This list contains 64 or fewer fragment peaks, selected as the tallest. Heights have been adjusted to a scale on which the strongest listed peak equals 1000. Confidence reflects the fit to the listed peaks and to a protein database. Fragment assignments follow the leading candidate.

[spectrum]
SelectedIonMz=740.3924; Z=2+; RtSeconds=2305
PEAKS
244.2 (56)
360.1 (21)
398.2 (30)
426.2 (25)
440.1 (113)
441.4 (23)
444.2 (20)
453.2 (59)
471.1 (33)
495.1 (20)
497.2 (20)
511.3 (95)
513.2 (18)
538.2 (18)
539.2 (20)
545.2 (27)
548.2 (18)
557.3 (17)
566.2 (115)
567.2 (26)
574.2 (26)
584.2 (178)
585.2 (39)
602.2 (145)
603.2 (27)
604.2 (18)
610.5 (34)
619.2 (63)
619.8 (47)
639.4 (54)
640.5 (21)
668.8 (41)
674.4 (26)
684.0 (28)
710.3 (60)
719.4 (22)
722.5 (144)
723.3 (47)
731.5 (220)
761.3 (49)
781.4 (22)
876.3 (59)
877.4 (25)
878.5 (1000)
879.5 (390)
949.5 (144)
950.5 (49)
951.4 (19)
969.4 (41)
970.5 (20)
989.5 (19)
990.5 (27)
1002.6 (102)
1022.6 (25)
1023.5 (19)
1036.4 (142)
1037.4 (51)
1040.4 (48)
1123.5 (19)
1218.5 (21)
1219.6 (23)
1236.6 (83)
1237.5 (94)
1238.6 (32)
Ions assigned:
mz,ion
244.2,y2 +PK
511.3,y5 +APV
639.4,y6 +Q
710.3,y7 +A
781.4,y8 +A
878.5,y9 +P
949.5,y10 +A
1036.4,y11 +S
1237.5,y14 +GGS
684.0,y15(2+) +E
444.2,b5
602.2,b7 +SA
969.4,b11
1040.4,b12 +A
1236.6,b14 +PV
426.2,b5-H2O
513.2,b6-H2O
584.2,b7-H2O
1022.6,b12-H2O
1218.5,b14-H2O
574.2,a7
440.1,y4 or y9(2+)
731.5,precursor-H2O(2+)
603.2,b7 iso1
640.5,y6 iso1
879.5,y9 iso1
950.5,y10 iso1
970.5,b11 iso1
1037.4,y11 iso1
1238.6,y14 iso1
Candidate: LEGGSSAPAAQAPVPK [0.99]
Mods: none
Chemical formula: C64H106N18O22
Theoretical neutral mass: 1478.7729 Da
Mass error: -1.8 ppm
Share of listed intensity explained: 72%
Cleavages seen: 11 of 15
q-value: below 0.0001
Species: Magallana gigas
Measured neutral mass: 1478.770 Da
Order taken from the database: G3-S5, P13-V14, P15-K16

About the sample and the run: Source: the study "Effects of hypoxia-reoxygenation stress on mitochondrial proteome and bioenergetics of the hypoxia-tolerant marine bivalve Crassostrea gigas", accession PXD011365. Sample organism: Magallana gigas. Experimental condition: material: gill mitochondria; extract: phosphoprotein-enriched mitochondrial proteins. Protein cleavage by trypsin. Fragmentation method: CID. Fragment masses are of low resolution, good to about 0.5 m/z.